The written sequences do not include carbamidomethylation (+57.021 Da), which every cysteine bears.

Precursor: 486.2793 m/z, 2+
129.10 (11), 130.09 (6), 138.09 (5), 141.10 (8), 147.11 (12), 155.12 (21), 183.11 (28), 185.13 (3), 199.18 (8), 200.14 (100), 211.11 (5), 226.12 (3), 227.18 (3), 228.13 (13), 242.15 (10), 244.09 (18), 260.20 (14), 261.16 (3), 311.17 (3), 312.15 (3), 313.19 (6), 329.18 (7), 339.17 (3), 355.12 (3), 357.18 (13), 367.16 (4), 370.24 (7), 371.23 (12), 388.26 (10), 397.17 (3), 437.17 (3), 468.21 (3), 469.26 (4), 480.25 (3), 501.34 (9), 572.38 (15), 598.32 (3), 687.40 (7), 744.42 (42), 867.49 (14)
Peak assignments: y1 +K = 147.11, y2 +L = 260.20, y3 +Q = 388.26, y4 +L = 501.34, y5 +A = 572.38, y6 +D = 687.40, y7 +G = 744.42, b2 +NL = 228.13, y1-H2O = 129.10, y1-NH3 = 130.09, y3-H2O = 370.24, y3-NH3 = 371.23, b2-NH3 = 211.11, a2 = 200.14, int(AL) = 185.13, int(LQ) = 242.15, int(GDA) = 244.09, int(ALQ) = 313.19, int(LGDA) = 357.18
Peptide matches:
1. NLGDALQLK (secure)
Modifications: none
Theoretical neutral mass: 970.5447 Da
Explained intensity: 70%
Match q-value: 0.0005
Order not shown by the fragments: N1-L2

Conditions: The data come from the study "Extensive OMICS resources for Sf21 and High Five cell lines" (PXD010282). The study's record names Spodoptera frugiperda and Trichoplusia ni. The sample: strain: Sf21; material: cells; extract: tryptic peptides, high pH reversed-phase prefractionated; method: MaxQuant Andromeda peak list, HCD FTMS. Proteins were digested with trypsin. Note that fragments of known charge are reported as if singly charged.